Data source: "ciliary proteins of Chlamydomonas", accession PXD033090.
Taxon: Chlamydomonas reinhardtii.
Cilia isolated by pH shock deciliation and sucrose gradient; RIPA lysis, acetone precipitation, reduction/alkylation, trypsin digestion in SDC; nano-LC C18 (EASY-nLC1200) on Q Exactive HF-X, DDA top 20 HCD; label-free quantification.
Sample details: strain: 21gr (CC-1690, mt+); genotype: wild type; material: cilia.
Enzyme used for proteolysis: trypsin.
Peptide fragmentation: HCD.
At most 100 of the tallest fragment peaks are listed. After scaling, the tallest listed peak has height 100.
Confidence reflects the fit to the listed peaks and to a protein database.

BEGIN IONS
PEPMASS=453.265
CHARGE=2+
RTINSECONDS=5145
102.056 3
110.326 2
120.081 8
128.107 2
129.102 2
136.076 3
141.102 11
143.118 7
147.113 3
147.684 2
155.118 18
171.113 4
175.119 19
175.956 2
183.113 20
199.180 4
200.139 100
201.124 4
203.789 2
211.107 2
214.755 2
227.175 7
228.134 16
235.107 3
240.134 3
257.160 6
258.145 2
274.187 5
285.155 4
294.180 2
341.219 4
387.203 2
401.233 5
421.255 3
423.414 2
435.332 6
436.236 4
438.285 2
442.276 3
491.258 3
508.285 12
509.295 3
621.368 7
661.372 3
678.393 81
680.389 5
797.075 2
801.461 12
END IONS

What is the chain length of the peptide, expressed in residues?
Residues: 8.

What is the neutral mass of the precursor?
That works out to 904.515 Da: (m/z − 1.00728) × 2.

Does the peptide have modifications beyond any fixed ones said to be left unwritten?
Nope.

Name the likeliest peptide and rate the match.
NIGLSFVR
P(correct): 99%

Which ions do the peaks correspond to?
  120.081 immonium F
  143.118 internal-IG-CO
  171.113 internal-IG
  175.119 y1+
  183.113 internal-LS-H2O
  200.139 a2+
  201.124 internal-LS
  211.107 b2-NH3+
  228.134 b2+
  235.107 internal-SF
  240.134 internal-GLS-H2O
  257.160 a3+
  258.145 internal-GLS
  274.187 y2+
  285.155 b3+
  421.255 y3+
  491.258 y4-NH3+
  508.285 y4+
  621.368 y5+
  661.372 y6-NH3+
  678.393 y6+

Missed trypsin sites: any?
No.

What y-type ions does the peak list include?
y1, y2, y3, y4, y5 and y6.

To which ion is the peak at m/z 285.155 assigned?
m/z 285.155, ion b3+, the first 3 residues (NIG), charge 1+.

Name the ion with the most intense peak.
At m/z 200.139: a2+, corresponding to the first 2 residues (NI), charge 1+, minus CO.